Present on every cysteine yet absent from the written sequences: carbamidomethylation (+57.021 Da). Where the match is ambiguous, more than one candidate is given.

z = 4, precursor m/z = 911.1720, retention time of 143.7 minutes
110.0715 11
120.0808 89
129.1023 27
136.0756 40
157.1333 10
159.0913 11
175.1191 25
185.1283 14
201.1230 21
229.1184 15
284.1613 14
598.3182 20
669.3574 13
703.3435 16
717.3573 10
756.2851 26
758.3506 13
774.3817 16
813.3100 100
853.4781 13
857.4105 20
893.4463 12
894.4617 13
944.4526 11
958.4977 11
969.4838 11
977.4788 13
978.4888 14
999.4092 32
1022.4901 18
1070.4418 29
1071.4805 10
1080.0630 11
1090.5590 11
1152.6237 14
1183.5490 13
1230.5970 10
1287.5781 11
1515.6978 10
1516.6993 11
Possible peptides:
#1 GVTEHYGISIDDIDLISANMENALASVGGFCCGR - very likely, 90%
Modifications: only the fixed ones
Chemical formula: C153H241N43O54S3
Theoretical neutral mass: 3640.6596 Da
Share of listed intensity explained: 67%
Backbone bonds with an ion: 10 of 33
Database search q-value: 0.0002
Organism: Mus musculus
Measured neutral mass: 3640.659 Da
Order not shown by the fragments: G1-I8, I10-D12, I13-D14, L15-A23, S26-V27, G29-G33
Fragment ions: y7 at 813.3100 | immonium F at 120.0808 | immonium Y at 136.0756 | y9 at 999.4092 | y10 at 1070.4418 | a2 at 129.1023 | y6 at 756.2851 | y1 at 175.1191 | int VT at 201.1230 | b8 at 857.4105 | int ID at 229.1184 | int AL at 185.1283 | b14++ at 758.3506 | y11 at 1183.5490 | b14 isotope at 1516.6993 | b12 at 1287.5781 | immonium H at 110.0715 | b9 at 944.4526 | int AL-CO at 157.1333 | b14 at 1515.6978

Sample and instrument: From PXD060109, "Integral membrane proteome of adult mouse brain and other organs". The sample was taken from Mus musculus. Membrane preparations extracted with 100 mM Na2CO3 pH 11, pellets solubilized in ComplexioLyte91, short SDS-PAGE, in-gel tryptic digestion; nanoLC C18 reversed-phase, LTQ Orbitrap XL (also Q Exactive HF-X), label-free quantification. The digest was prepared with trypsin.